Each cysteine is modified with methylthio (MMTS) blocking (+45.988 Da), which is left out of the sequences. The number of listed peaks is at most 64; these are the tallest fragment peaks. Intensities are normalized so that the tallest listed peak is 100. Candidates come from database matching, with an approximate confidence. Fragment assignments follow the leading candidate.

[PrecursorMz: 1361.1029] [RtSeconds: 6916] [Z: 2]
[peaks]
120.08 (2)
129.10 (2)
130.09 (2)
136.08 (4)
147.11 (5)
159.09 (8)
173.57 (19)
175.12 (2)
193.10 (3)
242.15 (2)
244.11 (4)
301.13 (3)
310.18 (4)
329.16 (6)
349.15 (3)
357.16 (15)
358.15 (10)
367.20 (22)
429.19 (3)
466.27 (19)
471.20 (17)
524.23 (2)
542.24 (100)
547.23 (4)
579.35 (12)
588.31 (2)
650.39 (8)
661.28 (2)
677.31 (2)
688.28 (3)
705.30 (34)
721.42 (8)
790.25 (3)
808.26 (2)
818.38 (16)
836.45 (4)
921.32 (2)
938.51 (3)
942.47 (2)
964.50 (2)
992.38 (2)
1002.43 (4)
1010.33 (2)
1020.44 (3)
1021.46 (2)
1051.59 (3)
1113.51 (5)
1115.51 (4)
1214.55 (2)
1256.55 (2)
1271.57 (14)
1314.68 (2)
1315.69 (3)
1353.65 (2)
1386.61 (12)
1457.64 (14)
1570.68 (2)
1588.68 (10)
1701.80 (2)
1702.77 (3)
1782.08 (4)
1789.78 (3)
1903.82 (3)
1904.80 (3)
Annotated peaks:
m/z 147.11: y1+
m/z 310.18: y2+
m/z 367.20: y3+
m/z 466.27: y4+
m/z 579.35: y5+
m/z 650.39: y6+
m/z 721.42: y7+
m/z 836.45: y8+
m/z 964.50: y9+
m/z 1113.51: y10+
m/z 1214.55: y11+
m/z 1271.57: y12+
m/z 1386.61: y13+
m/z 1457.64: y14+
m/z 1588.68: y15+
m/z 1903.82: y18+
m/z 357.16: b3+
m/z 471.20: b4+
m/z 542.24: b5+
m/z 705.30: b6+
m/z 818.38: b7+
m/z 1020.44: b9+
m/z 129.10: y1-H2O+
m/z 130.09: y1-NH3+
m/z 1570.68: y15-H2O+
m/z 524.23: b5-H2O+
m/z 688.28: b6-NH3+
m/z 1002.43: b9-H2O+
m/z 1115.51: b10-H2O+
m/z 329.16: a3+
m/z 677.31: a6+
m/z 244.11: internal GW
m/z 301.13: internal WN
m/z 349.15: internal NAY
m/z 358.15: internal GWN
m/z 429.19: internal GWNA
m/z 136.08: Y immonium
m/z 159.09: W immonium
m/z 1904.80: y18+ M+1
Match: [Acetyl]-AGWNAYIDSLMADGTCQDAAIVGYK 99%
Modified residues: acetylation on the N-terminus
Molecular formula: C118H177N29O39S3
Monoisotopic mass: 2720.1921 Da
Matched intensity: 83%
Bond coverage: 21 of 24
Taxon: Mus musculus

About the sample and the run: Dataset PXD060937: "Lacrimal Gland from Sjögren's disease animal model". This sample is of Mus musculus origin. The sample: material: lacrimal gland; strain: NOR/LtJ (NOD-derived); health: Sjögren's disease model (dry eye); time: 38 weeks of age; extract: urea lysate, S-Trap tryptic digest. The enzyme used for digestion was trypsin. How were the spectra acquired? On Orbitrap Fusion ETD, using HCD.